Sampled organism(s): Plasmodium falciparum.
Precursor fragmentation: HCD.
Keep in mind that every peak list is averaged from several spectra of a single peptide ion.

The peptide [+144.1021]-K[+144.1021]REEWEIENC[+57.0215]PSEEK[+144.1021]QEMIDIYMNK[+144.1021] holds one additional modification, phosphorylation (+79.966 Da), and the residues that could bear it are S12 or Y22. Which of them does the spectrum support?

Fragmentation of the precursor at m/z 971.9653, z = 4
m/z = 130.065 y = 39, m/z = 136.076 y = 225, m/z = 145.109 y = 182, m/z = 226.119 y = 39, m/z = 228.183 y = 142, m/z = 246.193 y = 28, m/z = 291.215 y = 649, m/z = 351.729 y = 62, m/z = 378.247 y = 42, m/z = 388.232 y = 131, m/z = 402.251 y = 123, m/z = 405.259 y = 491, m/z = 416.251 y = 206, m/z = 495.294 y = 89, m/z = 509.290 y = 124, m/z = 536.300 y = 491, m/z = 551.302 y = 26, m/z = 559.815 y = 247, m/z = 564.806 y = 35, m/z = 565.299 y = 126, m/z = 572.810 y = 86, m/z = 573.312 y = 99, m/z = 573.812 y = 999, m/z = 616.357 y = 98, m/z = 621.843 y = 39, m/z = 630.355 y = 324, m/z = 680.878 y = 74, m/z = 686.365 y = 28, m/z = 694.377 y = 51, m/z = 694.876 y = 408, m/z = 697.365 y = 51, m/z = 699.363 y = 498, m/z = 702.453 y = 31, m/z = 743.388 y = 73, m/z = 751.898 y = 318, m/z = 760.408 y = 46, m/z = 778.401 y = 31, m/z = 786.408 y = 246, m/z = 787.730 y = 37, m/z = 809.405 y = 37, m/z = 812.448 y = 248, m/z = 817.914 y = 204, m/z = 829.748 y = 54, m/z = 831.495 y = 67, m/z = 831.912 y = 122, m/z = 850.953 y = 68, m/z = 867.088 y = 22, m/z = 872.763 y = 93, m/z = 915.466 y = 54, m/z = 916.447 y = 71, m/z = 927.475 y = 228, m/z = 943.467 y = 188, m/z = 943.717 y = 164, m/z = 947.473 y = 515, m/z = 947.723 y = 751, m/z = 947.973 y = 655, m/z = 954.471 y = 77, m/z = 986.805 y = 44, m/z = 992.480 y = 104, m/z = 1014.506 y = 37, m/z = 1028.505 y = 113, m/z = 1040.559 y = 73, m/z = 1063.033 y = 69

With the modification on S12 there is a fit to y4 at 699.363, y5 at 812.448 and y6 at 927.475; with it on Y22 there is not. The modification sits at S12, so the peptide is [+144.1021]-K[+144.1021]REEWEIENC[+57.0215]PS[+79.9663]EEK[+144.1021]QEMIDIYMNK[+144.1021].

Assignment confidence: 99%
Annotated peaks:
- 136.08: Y immonium
- 145.11: tag ion
- 291.22: y1
- 351.73: b3^2
- 388.23: y2-NH3
- 402.25: EK[+144.1021] internal
- 405.26: y2
- 416.25: b4^2
- 509.29: b5^2
- 536.30: y3
- 564.81: b6-H2O^2
- 565.30: b6-NH3^2
- 573.81: b6^2
- 621.84: b7-NH3^2
- 630.36: b7^2
- 686.37: b8-NH3^2
- 694.88: b8^2
- 699.36: y4
- 702.45: b3
- 743.39: b9-NH3^2
- 751.90: b9^2
- 812.45: y5
- 831.50: b4
- 831.91: b10^2
- 850.95: y11^2
- 927.48: y6
- 947.47: parent-H3PO4^4
- 947.72: parent-H3PO4^4+i
- 947.97: parent-H3PO4^4+2i
- 986.81: b19^3
- 1014.51: y14-H3PO4^2
- 1040.56: y7
- 1063.03: y15-H3PO4^2